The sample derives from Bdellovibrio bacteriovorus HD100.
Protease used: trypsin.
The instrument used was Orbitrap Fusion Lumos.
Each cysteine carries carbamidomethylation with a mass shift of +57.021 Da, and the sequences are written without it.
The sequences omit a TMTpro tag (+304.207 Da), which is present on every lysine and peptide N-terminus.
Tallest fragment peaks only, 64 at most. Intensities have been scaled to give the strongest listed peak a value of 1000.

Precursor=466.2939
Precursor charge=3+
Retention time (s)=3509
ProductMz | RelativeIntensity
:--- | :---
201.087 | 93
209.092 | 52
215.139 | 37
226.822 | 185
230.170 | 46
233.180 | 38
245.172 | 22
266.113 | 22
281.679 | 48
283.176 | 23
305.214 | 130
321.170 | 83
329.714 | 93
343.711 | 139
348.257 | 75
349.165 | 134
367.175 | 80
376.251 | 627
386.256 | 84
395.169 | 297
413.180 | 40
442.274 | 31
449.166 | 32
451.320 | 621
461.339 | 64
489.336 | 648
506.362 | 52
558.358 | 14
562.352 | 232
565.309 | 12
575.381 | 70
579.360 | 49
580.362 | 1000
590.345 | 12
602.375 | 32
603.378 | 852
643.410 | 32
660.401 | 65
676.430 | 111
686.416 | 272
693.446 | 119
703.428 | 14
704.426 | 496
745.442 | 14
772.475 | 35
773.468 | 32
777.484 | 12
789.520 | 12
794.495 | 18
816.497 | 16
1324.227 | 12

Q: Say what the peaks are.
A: y1 +K 451.32; y2 +E 580.36; y3 +L 693.45; y4 +T 794.50; b1 +A 376.25; b2 +L 489.34; b3 +N 603.38; b4 +T 704.43; y2-H2O 562.35; y2-H2O++ 281.68; b4-H2O 686.42; a1 348.26; a2 461.34; a3 575.38; a4 676.43; internal-TL 215.14; tag ion 305.21

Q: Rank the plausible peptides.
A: ALNTLEK
Conf.: secure